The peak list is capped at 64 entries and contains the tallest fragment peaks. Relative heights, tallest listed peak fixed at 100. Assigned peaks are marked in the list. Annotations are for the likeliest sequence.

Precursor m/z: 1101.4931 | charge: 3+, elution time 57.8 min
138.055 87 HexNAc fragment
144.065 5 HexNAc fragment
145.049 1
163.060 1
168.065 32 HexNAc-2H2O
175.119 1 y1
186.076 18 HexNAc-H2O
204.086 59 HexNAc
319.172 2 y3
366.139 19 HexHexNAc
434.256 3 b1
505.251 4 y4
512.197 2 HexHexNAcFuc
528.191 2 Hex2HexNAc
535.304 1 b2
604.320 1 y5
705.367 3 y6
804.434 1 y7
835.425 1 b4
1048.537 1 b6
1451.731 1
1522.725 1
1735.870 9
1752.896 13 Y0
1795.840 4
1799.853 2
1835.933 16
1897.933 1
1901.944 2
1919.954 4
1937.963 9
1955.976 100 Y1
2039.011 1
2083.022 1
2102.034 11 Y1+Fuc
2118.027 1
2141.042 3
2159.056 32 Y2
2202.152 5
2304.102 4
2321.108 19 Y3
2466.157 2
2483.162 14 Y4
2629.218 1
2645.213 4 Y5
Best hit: (+304.21)-ETWNNVTVWGSR carrying about 1550 Da of N-glycan of unsettled composition
Probability correct: 0.90
Runners-up: -
Measured neutral mass: 3301.457 Da

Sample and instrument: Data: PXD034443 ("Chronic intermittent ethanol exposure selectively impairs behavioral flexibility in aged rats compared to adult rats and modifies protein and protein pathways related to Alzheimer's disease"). Sample: Rattus norvegicus. The sample: material: hippocampus; time: aged (70 weeks old at start); tmt mix: ethanol gavage and water gavage rats; fraction: 24. The protein sample was treated with trypsin for digestion. Recorded on Q Exactive HF.